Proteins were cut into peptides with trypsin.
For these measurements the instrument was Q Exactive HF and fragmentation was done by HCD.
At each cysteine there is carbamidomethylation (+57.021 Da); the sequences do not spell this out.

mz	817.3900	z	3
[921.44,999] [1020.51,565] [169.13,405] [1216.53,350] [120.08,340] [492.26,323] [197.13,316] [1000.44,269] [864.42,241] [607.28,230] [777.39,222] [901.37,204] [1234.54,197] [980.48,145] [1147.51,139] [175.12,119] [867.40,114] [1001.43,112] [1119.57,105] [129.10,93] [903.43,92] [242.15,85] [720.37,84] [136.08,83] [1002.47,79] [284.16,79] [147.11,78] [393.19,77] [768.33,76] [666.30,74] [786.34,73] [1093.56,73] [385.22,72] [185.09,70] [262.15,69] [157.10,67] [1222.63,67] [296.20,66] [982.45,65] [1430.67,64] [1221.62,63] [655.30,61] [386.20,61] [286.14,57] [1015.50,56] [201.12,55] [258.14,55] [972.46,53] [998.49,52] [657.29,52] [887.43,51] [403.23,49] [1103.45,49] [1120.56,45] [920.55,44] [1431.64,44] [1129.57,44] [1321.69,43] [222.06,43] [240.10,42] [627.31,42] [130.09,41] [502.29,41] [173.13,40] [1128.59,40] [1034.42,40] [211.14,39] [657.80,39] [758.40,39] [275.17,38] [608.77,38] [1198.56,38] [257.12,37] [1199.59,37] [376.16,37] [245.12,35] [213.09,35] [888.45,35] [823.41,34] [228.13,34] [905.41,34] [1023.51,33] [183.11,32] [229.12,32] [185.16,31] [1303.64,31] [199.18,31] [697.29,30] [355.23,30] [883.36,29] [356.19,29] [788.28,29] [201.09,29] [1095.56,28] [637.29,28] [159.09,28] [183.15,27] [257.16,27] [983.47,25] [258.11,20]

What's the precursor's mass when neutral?
2449.148 Da, where the mass equals 3 times (m/z − 1.00728).

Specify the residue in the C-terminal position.
The residue is arginine (R).

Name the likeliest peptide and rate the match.
  LSETSHMDVFSPVVGSGIDVMSR	0.98

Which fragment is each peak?
175.12 -> y_1; 262.15 -> y_2; 393.19 -> y_3; 492.26 -> y_4; 607.28 -> y_5; 720.37 -> y_6; 777.39 -> y_7; 864.42 -> y_8; 921.44 -> y_9; 1020.51 -> y_10; 1119.57 -> y_11; 201.12 -> b_2; 655.30 -> b_6; 786.34 -> b_7; 901.37 -> b_8; 1000.44 -> b_9; 1147.51 -> b_10; 1234.54 -> b_11; 666.30 -> b_12 2+; 245.12 -> y_2-NH3; 376.16 -> y_3-NH3; 903.43 -> y_9-H2O; 183.11 -> b_2-H2O; 637.29 -> b_6-H2O; 768.33 -> b_7-H2O; 883.36 -> b_8-H2O; 1216.53 -> b_11-H2O; 608.77 -> b_11-H2O 2+; 657.29 -> b_12-H2O 2+; 173.13 -> a_2; 627.31 -> a_6; 129.10 -> int. VG-CO; 157.10 -> int. VG; 169.13 -> int. PV-CO; 185.09 -> int. SP; 197.13 -> int. PV; 229.12 -> int. ID; 258.14 -> int. SGI; 284.16 -> int. SPV; 286.14 -> int. GID; 296.20 -> int. PVV; 120.08 -> Imm-F

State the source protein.
HAUS augmin-like complex, subunit 6 (Haus6, Q6NV99), residues 698 to 720; the same sequence is also encoded elsewhere (other genes: 1).

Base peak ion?
Identity of m/z 921.44: y_9 - the last 9 residues (GSGIDVMSR), charge 1+.